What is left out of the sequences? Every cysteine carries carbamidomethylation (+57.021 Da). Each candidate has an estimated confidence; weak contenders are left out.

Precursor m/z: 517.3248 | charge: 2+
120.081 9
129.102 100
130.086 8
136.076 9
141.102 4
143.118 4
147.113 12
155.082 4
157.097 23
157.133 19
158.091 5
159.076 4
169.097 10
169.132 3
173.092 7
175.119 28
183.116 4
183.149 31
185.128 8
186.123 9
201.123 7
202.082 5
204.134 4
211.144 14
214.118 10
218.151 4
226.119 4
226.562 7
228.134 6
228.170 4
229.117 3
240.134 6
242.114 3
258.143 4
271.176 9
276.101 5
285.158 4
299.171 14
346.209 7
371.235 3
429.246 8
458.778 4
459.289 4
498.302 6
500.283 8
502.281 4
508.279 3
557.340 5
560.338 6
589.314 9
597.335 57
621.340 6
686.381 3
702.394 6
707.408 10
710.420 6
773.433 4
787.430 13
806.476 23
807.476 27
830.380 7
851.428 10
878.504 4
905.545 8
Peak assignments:
  147.113 y1 +K
  218.151 y2 +A
  346.209 y4 +GA
  459.289 y5 +I
  560.338 y6 +T
  707.408 y7 +F
  806.476 y8 +V
  905.545 y9 +V
  228.170 b2 +KV
  129.102 y1-H2O
  130.086 y1-NH3
  201.123 y2-NH3
  271.176 y3-H2O
  211.144 b2-NH3
  557.340 b5-H2O
  120.081 imm F
Proposed sequence: KVVFTIGAAK, probability 0.99
Modifications: none
Elemental formula: C49H84N12O12
Theoretical neutral mass: 1032.6332 Da
Precursor mass error: +1.8 ppm
Matched intensity: 34%
Cleavages seen: 8 of 9
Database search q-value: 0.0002
Stretches of unproven order: G7-A8
Further peaks fit a co-eluting peptide: ASTAISPMVR/2 at m/z 516.78, with b2 159.076, y1 175.119, y4 502.281, y5 589.314, y6 702.394, y7 773.433

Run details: Taxon: Fervidobacterium pennivorans DSM 9078. Sample conditions: strain: DSM 9078; genome: CP003260. Enzyme: trypsin. Instrument of acquisition: Orbitrap Exploris 480.